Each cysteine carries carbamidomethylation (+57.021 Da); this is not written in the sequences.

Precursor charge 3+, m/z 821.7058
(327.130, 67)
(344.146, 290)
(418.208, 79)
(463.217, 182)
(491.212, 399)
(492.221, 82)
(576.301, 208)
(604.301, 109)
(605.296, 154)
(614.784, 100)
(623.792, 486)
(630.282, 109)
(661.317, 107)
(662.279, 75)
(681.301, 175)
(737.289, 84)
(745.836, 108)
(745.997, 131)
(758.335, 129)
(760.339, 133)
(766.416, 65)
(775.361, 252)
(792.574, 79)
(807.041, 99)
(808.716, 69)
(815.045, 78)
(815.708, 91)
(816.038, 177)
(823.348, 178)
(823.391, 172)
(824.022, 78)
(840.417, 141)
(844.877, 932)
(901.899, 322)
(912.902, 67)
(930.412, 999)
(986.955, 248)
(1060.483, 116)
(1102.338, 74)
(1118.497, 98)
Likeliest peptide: LDDFLGNPTEDPHGDPIPDAN(deam)GR - 90%
Formula: C105H155N29O40
Calculated mass: 2462.0986 Da
Explained intensity: 79%
Cleavages seen: 11 of 22
Neutral mass: 2462.096 Da
Fragment matches: y4 = 418.208 | y6 = 630.282 | y8 = 840.417 | y12 2+ = 623.792 | y13 2+ = 681.301 | y14 2+ = 745.836 | y16 2+ = 844.877 | y17 2+ = 901.899 | y18 2+ = 930.412 | y19 2+ = 986.955 | y20 2+ = 1060.483 | b3 = 344.146 | b4 = 491.212 | b5 = 604.301 | b6 = 661.317 | b7 = 775.361 | y8-NH3 = 823.391 | y12-H2O 2+ = 614.784 | b7-NH3 = 758.335 | a4 = 463.217 | a5 = 576.301 | precursor-H2O 3+ = 815.708 | precursor-NH3 3+ = 816.038

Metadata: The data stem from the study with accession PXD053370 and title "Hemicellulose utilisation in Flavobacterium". The sample was obtained from Flavobacterium sp. F52. Recorded for this sample: strain: DSM2064 (UW101); material: whole cells; medium: minimal A medium with xyloglucan. The proteins underwent trypsin digestion. The instrument was Orbitrap Fusion.